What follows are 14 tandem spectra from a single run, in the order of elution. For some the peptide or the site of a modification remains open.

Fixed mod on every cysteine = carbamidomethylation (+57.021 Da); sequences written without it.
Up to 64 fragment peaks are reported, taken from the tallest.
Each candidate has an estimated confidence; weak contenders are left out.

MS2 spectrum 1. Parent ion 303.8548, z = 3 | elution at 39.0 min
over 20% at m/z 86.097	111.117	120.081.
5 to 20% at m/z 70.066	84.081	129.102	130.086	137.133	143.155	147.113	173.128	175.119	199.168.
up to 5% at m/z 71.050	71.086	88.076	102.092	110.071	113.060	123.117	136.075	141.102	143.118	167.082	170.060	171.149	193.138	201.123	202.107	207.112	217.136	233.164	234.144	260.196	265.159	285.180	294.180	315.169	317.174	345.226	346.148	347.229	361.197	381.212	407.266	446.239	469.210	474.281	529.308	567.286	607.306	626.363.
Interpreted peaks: 147.113 -> y1 | 234.144 -> y2 | 347.229 -> y3 | 129.102 -> y1-H2O | 130.086 -> y1-NH3 | 84.081 -> K-NH3 immonium | 86.097 -> L/I immonium | 110.071 -> H immonium
Candidate sequences:
1. NIVHVLSK [0.65]

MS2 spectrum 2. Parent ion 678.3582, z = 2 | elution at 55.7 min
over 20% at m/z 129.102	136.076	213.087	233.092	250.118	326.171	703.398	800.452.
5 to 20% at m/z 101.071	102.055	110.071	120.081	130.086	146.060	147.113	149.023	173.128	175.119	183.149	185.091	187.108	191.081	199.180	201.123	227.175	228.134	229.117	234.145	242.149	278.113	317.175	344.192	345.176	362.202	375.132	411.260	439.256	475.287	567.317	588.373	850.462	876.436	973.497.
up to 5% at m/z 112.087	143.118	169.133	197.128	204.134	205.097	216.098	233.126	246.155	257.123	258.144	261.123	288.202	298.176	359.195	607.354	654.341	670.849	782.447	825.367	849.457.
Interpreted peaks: 147.113 -> y1 | 234.145 -> y2 | 187.108 -> b2 | 129.102 -> y1-H2O | 130.086 -> y1-NH3 | 102.055 -> E immonium | 110.071 -> H immonium
Candidate sequences:
1. SVLIAIDGSEHSK [0.50]

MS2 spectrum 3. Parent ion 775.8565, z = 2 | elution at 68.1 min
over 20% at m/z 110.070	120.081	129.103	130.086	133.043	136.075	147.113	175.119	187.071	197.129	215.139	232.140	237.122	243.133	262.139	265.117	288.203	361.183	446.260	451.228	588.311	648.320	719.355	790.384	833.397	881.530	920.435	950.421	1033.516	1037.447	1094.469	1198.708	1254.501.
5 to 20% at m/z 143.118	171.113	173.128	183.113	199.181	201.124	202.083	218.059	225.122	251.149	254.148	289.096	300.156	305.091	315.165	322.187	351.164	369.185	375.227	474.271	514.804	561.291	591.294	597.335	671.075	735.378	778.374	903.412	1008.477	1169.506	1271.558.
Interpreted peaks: 147.113 -> y1 | 591.294 -> y5 | 129.103 -> y1-H2O | 130.086 -> y1-NH3 | 133.043 -> C(cam) immonium
Candidate sequences:
1. DKCGAELWGCNIK [0.60]

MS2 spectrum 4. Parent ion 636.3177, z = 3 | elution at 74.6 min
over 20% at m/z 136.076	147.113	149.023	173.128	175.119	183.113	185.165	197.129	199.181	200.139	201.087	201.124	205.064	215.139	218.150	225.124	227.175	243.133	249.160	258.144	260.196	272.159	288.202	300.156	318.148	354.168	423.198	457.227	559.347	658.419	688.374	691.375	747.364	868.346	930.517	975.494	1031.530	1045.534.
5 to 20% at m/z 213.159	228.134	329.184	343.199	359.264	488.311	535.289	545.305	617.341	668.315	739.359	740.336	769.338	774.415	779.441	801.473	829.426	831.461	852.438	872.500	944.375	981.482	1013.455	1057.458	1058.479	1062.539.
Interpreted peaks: 147.113 -> y1 | 260.196 -> y2 | 359.264 -> y3 | 488.311 -> y4 | 559.347 -> y5 | 658.419 -> y6 | 1031.530 -> y9 | 243.133 -> b2 | 225.124 -> b2-H2O | 354.168 -> b3-H2O | 215.139 -> a2 | 300.156 -> internal EVA
Candidate sequences:
1. ELEM(+15.99)QTKDEEVAEVLK [0.99]
Matched intensity: 22%
Bond coverage: 8 of 15
Order not fixed by the main ion series: E1-L2, E3-K7, D8-E10

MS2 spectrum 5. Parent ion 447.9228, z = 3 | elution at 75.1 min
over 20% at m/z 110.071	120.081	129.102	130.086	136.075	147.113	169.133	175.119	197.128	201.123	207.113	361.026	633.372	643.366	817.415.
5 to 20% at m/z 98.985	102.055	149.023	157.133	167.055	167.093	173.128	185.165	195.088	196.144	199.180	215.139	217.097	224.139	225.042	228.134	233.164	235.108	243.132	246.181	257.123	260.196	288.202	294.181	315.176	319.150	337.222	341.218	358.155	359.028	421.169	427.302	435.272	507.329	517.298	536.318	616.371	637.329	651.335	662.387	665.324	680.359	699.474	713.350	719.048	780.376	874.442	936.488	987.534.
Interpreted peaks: 147.113 -> y1 | 260.196 -> y2 | 517.298 -> y4 | 680.359 -> y5 | 817.415 -> y6 | 874.442 -> y7 | 987.534 -> y8 | 129.102 -> y1-H2O | 130.086 -> y1-NH3 | 224.139 -> b2-H2O | 337.222 -> b3-H2O | 507.329 -> b5-H2O | 936.488 -> b8-H2O | 421.169 -> internal YEQ | 102.055 -> E immonium | 110.071 -> H immonium | 136.075 -> Y immonium
Candidate sequences:
1. QLLLGHYEQLK [0.99]
Matched intensity: 31%
Bond coverage: 7 of 10
Order not fixed by the main ion series: Q1-L3, E8-Q9

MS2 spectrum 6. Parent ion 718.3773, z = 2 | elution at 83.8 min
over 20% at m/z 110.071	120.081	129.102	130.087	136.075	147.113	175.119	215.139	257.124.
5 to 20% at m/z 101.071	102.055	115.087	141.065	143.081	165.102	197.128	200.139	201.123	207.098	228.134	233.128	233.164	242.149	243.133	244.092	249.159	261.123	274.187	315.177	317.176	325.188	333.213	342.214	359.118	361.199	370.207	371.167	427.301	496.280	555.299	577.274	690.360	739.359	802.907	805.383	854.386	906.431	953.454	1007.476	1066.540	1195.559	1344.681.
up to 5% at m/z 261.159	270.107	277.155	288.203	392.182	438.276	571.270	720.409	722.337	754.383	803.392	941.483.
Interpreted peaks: 147.113 -> y1 | 333.213 -> y3 | 496.280 -> y4 | 739.359 -> y6 | 854.386 -> y7 | 953.454 -> y8 | 1066.540 -> y9 | 143.081 -> b2 | 257.124 -> b3 | 370.207 -> b4 | 129.102 -> y1-H2O | 130.087 -> y1-NH3 | 722.337 -> y6-NH3 | 115.087 -> a2 | 342.214 -> a4 | 359.118 -> internal DQD | 101.071 -> Q immonium | 136.075 -> Y immonium
Candidate sequences:
1. AANILVDQDYSVK [0.99]
Matched intensity: 35%
Bond coverage: 9 of 12
Order not fixed by the main ion series: Q8-D9, S11-V12

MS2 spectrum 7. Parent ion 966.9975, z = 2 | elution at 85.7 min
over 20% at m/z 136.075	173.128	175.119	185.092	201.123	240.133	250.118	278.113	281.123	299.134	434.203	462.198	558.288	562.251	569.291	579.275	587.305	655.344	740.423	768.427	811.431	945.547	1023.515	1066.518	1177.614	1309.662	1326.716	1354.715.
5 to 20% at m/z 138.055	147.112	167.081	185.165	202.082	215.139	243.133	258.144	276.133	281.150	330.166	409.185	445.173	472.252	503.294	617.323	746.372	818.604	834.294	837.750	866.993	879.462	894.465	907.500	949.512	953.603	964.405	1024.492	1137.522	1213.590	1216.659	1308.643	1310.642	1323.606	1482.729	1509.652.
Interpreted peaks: 281.150 -> y2 | 579.275 -> y5 | 201.123 -> b2 | 330.166 -> b3 | 587.305 -> b5 | 1354.715 -> b13 | 562.251 -> y5-NH3 | 569.291 -> b5-H2O | 173.128 -> a2 | 202.082 -> internal GSG | 240.133 -> internal SGI-H2O | 258.144 -> internal SGI | 281.123 -> internal PSN-H2O | 299.134 -> internal PSN | 462.198 -> internal PSNY | 136.075 -> Y immonium
Candidate sequences:
1. SLEKEPLKDGSGIPSNYV [0.90]
Matched intensity: 38%
Bond coverage: 5 of 17
Taxon: Schistosoma mansoni
Order not fixed by the main ion series: S1-L2, K4-E5, P6-I13, P14-N16, Y17-V18

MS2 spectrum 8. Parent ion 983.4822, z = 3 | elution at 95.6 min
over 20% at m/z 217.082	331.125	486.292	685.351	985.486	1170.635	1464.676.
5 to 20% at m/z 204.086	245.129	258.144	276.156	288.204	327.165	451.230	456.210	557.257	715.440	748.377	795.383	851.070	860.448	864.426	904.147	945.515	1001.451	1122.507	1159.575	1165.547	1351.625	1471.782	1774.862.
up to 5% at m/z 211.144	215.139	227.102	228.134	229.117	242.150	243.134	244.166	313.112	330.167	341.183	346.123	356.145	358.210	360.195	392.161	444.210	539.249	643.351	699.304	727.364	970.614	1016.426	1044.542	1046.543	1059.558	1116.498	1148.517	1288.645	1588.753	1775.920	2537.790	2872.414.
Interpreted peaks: 276.156 -> y2 | 486.292 -> y4 | 715.440 -> y6 | 945.515 -> y8 | 1170.635 -> y10 | 1471.782 -> y13 | 217.082 -> b2 | 331.125 -> b3 | 444.210 -> b4 | 258.144 -> y2-H2O | 313.112 -> b3-H2O | 699.304 -> b7-NH3 | 327.165 -> internal PQT | 330.167 -> internal ELS | 346.123 -> internal SEE | 456.210 -> internal PQTE | 557.257 -> internal PQTET | 685.351 -> internal PQTETK
Candidate sequences:
1. TDNLNGTSEELSDTSTLPQTETKPLEK [0.90]
Matched intensity: 49%
Bond coverage: 9 of 26
Taxon: Schistosoma mansoni
Order not fixed by the main ion series: T1-D2, N5-T14, S15-L17, P18-Q19, T20-E21, T22-K23, P24-L25, E26-K27

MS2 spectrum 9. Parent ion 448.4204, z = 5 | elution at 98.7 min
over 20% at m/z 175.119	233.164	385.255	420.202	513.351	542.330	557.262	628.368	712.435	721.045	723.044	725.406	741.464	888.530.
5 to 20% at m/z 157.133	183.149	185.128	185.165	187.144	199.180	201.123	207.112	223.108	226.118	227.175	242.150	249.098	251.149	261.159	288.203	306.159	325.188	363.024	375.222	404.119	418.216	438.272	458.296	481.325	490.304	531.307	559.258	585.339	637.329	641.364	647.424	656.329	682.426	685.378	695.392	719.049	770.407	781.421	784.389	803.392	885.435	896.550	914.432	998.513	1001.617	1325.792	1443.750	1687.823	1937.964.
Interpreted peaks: 175.119 -> y1 | 306.159 -> y2 | 420.202 -> y3 | 557.262 -> y4 | 656.329 -> y5 | 803.392 -> y6 | 1443.750 -> y11 | 1687.823 -> y13 | 1937.964 -> y15 | 914.432 -> y7-H2O
Candidate sequences:
1. NGEHLDEIREIEFVHNMR [0.99]
Matched intensity: 22%
Bond coverage: 9 of 17
Taxon: Schistosoma mansoni
Order not fixed by the main ion series: N1-E3, H4-L5, D6-E7, I8-E12

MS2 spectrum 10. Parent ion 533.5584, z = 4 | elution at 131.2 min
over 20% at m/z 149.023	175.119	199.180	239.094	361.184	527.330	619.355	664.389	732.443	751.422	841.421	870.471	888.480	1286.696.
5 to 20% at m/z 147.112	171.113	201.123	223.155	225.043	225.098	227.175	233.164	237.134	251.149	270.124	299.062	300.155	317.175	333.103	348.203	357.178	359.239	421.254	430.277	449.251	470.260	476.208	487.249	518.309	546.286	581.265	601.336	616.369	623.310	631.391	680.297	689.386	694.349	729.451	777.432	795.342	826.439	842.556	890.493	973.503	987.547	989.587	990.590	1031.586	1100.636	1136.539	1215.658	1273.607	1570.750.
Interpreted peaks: 175.119 -> y1 | 359.239 -> y3 | 430.277 -> y4 | 527.330 -> y5 | 664.389 -> y6 | 751.422 -> y7 | 888.480 -> y8 | 987.547 -> y9 | 1100.636 -> y10 | 1215.658 -> y11 | 1286.696 -> y12 | 449.251 -> b4 | 619.355 -> b6 | 732.443 -> b7 | 1031.586 -> b10 | 870.471 -> y8-H2O | 171.113 -> a2 | 421.254 -> a4 | 199.180 -> internal LI-CO | 223.155 -> internal LH-CO | 225.098 -> internal HS | 227.175 -> internal LI | 237.134 -> internal VH | 251.149 -> internal LH | 300.155 -> internal IAD | 348.203 -> internal PLH | 518.309 -> internal PLHIG | 631.391 -> internal PLHIGL
Candidate sequences:
1. TPLHIGLIADLVHSHPAALR [0.99]
Matched intensity: 58%
Bond coverage: 14 of 19
Taxon: Schistosoma mansoni
Order not fixed by the main ion series: T1-H4, I5-G6, A18-L19

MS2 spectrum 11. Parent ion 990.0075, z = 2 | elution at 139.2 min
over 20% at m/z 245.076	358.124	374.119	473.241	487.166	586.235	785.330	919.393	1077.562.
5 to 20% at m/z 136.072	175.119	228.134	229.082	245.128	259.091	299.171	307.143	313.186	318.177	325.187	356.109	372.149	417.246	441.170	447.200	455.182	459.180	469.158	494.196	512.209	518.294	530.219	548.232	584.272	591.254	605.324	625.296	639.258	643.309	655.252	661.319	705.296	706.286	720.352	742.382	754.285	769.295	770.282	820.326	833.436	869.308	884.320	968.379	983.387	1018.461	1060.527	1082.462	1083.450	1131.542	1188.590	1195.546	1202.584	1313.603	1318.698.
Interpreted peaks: 318.177 -> y3 | 417.246 -> y4 | 518.294 -> y5 | 605.324 -> y6 | 720.352 -> y7 | 833.436 -> y8 | 1077.562 -> y10 | 1318.698 -> y12 | 548.232 -> b7 | 661.319 -> b8 | 1060.527 -> y10-NH3 | 1188.590 -> y11-NH3 | 372.149 -> b5-H2O | 459.180 -> b6-H2O | 530.219 -> b7-H2O | 643.309 -> b8-H2O | 473.241 -> internal PFLD
Candidate sequences:
1. ASGSSSAILQPFLDSTVGNK [0.90]
Matched intensity: 27%
Bond coverage: 9 of 19
Taxon: Schistosoma mansoni
Order not fixed by the main ion series: A1-A7, L9-Q10, P11-F12, G18-K20

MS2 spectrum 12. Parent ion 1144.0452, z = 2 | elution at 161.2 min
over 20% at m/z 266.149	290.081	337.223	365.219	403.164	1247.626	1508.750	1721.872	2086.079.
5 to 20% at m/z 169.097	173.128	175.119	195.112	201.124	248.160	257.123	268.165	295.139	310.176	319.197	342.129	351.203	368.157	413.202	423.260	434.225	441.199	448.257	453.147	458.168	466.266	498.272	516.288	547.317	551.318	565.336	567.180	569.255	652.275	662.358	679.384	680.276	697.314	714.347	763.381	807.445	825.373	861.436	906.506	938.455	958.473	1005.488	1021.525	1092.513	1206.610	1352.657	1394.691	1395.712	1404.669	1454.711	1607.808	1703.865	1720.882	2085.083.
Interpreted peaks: 310.176 -> y2 | 423.260 -> y3 | 551.318 -> y4 | 679.384 -> y5 | 807.445 -> y6 | 906.506 -> y7 | 1021.525 -> y8 | 1247.626 -> y10 | 1394.691 -> y11 | 1508.750 -> y12 | 1607.808 -> y13 | 1720.882 -> y14 | 1005.488 -> y16 2+ | 567.180 -> b5 | 680.276 -> b6 | 662.358 -> y5-NH3 | 1703.865 -> y14-NH3 | 652.275 -> a6 | 342.129 -> internal PED | 403.164 -> internal CEL | 441.199 -> internal PEDV | 453.147 -> internal YCE | 569.255 -> internal PEDVQ | 697.314 -> internal PEDVQQ
Candidate sequences:
1. GGYCELVNFPEDVQQQLYK [0.90]
Matched intensity: 35%
Bond coverage: 13 of 18
Order not fixed by the main ion series: G1-Y3, C4-E5, P10-E11, Y18-K19
Likely interfering peptide: TVPPAVPGITFLSGGQSELDATK, charge 2, m/z 1143.11; its peaks: 201.124 -> b2 | 248.160 -> y2 | 319.197 -> y3 | 434.225 -> y4 | 466.266 -> b5 | 565.336 -> b6 | 763.381 -> y7 | 1092.513 -> y11 | 2085.083 -> y21

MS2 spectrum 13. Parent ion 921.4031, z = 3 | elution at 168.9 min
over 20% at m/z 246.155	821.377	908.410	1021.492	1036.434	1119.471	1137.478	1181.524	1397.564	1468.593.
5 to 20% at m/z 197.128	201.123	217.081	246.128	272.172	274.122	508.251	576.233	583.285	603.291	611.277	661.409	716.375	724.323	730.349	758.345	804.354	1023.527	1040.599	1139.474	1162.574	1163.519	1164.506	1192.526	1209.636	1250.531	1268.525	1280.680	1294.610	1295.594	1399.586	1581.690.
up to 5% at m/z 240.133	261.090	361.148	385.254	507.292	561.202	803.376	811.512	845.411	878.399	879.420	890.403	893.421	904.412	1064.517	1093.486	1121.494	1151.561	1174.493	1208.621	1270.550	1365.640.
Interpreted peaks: 246.155 -> y2 | 508.251 -> y4 | 724.323 -> y6 | 821.377 -> y7 | 908.410 -> y8 | 1021.492 -> y9 | 1181.524 -> y10 | 1294.610 -> y11 | 1365.640 -> y12 | 217.081 -> b2 | 611.277 -> b6 | 758.345 -> b7 | 1036.434 -> b9 | 1137.478 -> b10 | 1268.525 -> b11 | 1397.564 -> b12 | 1468.593 -> b13 | 1581.690 -> b14 | 804.354 -> y7-NH3 | 890.403 -> y8-H2O | 1163.519 -> y10-H2O | 1164.506 -> y10-NH3 | 1119.471 -> b10-H2O | 583.285 -> a6 | 730.349 -> a7 | 201.123 -> internal LS | 246.128 -> internal LC-CO | 261.090 -> internal ME | 274.122 -> internal LC
Candidate sequences:
1. SELSGHFYDTMEALCLSPSEFDAR [0.99]
Matched intensity: 75%
Bond coverage: 15 of 23
Taxon: Schistosoma mansoni
Order not fixed by the main ion series: S1-E2, L3-H6, Y8-D9, S19-E20, F21-D22, A23-R24

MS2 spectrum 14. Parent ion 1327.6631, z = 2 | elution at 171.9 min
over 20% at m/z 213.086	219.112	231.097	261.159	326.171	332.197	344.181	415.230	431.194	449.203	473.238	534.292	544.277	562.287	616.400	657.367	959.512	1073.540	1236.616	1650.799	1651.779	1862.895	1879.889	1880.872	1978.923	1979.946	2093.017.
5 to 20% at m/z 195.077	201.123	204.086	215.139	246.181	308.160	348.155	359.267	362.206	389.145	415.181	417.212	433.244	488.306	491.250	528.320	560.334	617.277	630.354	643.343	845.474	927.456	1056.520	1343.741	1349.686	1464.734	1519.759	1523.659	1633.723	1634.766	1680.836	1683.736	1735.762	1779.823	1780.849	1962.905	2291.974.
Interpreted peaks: 246.181 -> y2 | 359.267 -> y3 | 488.306 -> y4 | 616.400 -> y5 | 845.474 -> y7 | 959.512 -> y8 | 1073.540 -> y9 | 1236.616 -> y10 | 1349.686 -> y11 | 1464.734 -> y12 | 1650.799 -> y14 | 1779.823 -> y15 | 1880.872 -> y16 | 1979.946 -> y17 | 2093.017 -> y18 | 231.097 -> b2 | 344.181 -> b3 | 491.250 -> b4 | 562.287 -> b5 | 1056.520 -> y9-NH3 | 1862.895 -> y16-H2O | 1962.905 -> y17-NH3 | 213.086 -> b2-H2O | 326.171 -> b3-H2O | 473.238 -> b4-H2O | 544.277 -> b5-H2O | 657.367 -> b6-H2O | 534.292 -> a5 | 201.123 -> internal VT | 215.139 -> internal TI | 219.112 -> internal FA | 261.159 -> internal IF | 332.197 -> internal IFA | 362.206 -> internal TIF | 415.181 -> internal GEDI | 433.244 -> internal TIFA
Candidate sequences:
1. ETIFAIVTEGEDIYNNNDKELVK [0.99]
Matched intensity: 69%
Bond coverage: 18 of 22
Order not fixed by the main ion series: E1-T2, G10-E11, N17-D18, V22-K23

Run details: The sample was taken from Schistosoma mansoni. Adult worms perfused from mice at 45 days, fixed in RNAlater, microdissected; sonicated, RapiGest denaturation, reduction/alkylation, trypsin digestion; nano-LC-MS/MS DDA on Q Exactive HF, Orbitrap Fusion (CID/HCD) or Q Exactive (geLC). Sample details: material: male head; time: adult, 45 days after mouse infection; sex: male. Digested with trypsin.